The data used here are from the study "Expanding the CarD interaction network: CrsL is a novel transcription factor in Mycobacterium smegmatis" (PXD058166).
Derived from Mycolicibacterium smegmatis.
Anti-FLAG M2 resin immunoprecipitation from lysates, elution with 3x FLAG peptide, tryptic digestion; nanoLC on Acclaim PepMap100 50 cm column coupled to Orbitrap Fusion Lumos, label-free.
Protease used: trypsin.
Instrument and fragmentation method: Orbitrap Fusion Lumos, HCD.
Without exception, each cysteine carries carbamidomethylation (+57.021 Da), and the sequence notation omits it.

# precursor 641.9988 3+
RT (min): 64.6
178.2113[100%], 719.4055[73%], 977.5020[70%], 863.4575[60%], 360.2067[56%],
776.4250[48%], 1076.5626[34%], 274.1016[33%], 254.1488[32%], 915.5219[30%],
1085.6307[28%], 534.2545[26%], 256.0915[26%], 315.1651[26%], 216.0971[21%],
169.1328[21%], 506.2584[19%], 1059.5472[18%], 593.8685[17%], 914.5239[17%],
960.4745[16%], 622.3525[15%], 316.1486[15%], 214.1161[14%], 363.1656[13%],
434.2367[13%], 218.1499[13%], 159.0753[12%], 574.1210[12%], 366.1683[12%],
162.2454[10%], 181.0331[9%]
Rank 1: ASDLFSQVVNSGPGSFLAK (near certain, 99%)
Modified residues: none; Molecular formula: C86H134N22O28; Precursor error: +0.4 ppm; Bonds covered: 10 of 18; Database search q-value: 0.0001; From protein: 3-oxoacyl-acyl-carrier protein reductase FabG4 (fabG4, I7G1P3); Protein positions: 2-20; Taxon: Mycolicibacterium smegmatis; Neutral mass: 1922.975 Da; Residues the ladder does not order: A1-S2, L4-F5, S6-V8, G14-L17, A18-K19
Peak identities: 159.0753 b2; 214.1161 internal VN; 216.0971 internal SQ; 218.1499 y2; 256.0915 b3-18; 274.1016 b3; 315.1651 internal SQV; 316.1486 internal SDL; 360.2067 y7^2; 363.1656 internal FSQ; 506.2584 a5; 534.2545 b5; 622.3525 y6; 719.4055 y7; 776.4250 y8; 863.4575 y9; 960.4745 y10-17; 977.5020 y10; 1059.5472 y11-17; 1076.5626 y11